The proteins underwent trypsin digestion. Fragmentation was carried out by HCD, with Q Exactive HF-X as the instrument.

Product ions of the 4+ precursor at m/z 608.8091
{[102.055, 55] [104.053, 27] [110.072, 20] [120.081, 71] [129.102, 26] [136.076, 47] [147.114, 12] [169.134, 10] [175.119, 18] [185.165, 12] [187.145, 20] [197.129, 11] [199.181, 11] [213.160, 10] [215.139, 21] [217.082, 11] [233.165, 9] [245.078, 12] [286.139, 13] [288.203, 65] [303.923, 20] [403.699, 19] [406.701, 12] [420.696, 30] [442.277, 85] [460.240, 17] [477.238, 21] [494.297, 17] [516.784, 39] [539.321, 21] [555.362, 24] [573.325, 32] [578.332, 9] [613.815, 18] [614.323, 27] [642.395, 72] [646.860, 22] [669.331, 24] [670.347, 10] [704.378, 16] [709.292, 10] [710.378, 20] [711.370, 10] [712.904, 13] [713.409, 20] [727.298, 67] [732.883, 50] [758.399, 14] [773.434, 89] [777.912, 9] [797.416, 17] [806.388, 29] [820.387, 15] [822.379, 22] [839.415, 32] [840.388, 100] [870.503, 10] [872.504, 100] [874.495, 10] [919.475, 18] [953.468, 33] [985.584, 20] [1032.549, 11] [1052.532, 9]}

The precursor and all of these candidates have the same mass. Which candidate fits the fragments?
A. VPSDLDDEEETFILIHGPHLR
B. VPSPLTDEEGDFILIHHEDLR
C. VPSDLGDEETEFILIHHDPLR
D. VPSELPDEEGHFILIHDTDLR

B = VPSPLTDEEGDFILIHHEDLR. Matching the b and y ions to the spectrum gives 3 for A, 17 for B, 3 for C and 3 for D.

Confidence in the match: confident, 99%
Annotated peaks: 102.055: imm E, 110.072: imm H, 120.081: imm F, 169.134: a2, 175.119: y1, 197.129: b2, 288.203: y2, 403.699: y6++, 460.240: y7++, 494.297: b5, 516.784: y8++, 573.325: y9++, 646.860: y10++, 669.331: y5, 704.378: y11++, 710.378: b7, 732.883: y12++, 806.388: y6, 839.415: b8, 919.475: y7, 1032.549: y8
Further peaks fit a co-eluting peptide: EHSSTANIIVMSLPVAR, 3+, precursor 608.99. Ions: 442.277: y4, 555.362: y5, 642.395: y6, 727.298: b7, 773.434: y7, 840.388: b8, 872.504: y8, 953.468: b9, 985.584: y9, 1052.532: b10